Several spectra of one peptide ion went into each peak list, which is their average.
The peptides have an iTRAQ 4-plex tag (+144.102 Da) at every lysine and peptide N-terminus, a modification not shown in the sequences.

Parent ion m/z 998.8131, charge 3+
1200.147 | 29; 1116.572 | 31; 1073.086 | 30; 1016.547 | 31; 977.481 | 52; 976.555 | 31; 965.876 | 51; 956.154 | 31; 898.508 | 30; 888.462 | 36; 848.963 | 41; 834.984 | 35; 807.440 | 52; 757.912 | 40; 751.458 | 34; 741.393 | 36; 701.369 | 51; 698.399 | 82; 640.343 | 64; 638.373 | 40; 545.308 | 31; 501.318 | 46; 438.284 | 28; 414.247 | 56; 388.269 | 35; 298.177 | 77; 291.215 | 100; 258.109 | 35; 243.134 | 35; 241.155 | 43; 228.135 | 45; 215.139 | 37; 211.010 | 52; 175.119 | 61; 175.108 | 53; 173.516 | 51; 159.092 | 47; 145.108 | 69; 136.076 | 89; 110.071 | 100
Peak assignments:
y1 +R	175.119
y4 +PAA	414.247
y6 +PE	640.343
y7 +T	741.393
y8 +F	888.462
y10 +LD	1116.572
precursor-CH4SO 3+	977.481
H immonium	110.071
W immonium	159.092
tag ion	145.108
Peptide matches:
#1 SLM(ox)FM(ox)QWGQLLDHDLDFTPEPAAR - likely, 80%
#2 SLMFM(ox)QW(ox)GQLLDHDLDFTPEPAAR - long shot, 5%
#3 SLM(ox)FMQW(ox)GQLLDHDLDFTPEPAAR - long shot, 5%
The site of the modification is ambiguous.

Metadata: Organism of origin: Plasmodium falciparum. The peptide ions were fragmented by HCD.